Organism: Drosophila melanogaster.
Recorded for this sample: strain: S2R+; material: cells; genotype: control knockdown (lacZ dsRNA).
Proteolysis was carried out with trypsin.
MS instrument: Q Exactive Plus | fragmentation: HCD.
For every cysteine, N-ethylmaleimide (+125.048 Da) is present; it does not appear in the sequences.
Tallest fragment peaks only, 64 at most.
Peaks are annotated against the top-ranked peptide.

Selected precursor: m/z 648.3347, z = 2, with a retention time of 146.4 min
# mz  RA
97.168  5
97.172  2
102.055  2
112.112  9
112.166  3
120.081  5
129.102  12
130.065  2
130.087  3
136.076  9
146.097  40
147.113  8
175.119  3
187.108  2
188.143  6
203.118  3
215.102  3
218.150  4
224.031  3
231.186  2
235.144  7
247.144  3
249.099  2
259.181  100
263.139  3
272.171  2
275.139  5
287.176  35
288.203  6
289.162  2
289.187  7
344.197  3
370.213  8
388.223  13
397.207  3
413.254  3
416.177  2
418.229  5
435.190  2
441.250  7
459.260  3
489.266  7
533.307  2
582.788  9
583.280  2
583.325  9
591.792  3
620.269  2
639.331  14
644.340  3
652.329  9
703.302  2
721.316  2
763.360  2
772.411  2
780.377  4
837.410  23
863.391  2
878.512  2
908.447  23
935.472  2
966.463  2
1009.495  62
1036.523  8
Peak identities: {"147.113": "y1", "218.150": "y2", "289.187": "y3", "418.229": "y4", "489.266": "y5", "652.329": "y6", "837.410": "y8", "908.447": "y9", "1009.495": "y10", "287.176": "b2", "388.223": "b3", "459.260": "b4", "644.340": "b6", "129.102": "y1-H2O", "130.087": "y1-NH3", "763.360": "y7-NH3", "370.213": "b3-H2O", "441.250": "b4-H2O", "112.112": "a1", "259.181": "a2", "639.331": "prec-H2O++", "435.190": "int(YAEA)", "102.055": "imm E", "120.081": "imm F", "136.076": "imm Y"}
ID: [Delta:H(2)C(2)]-LFTAGQYAEAAK
Conf.: fair
Other contenders: none
Observed mass: 1294.655 Da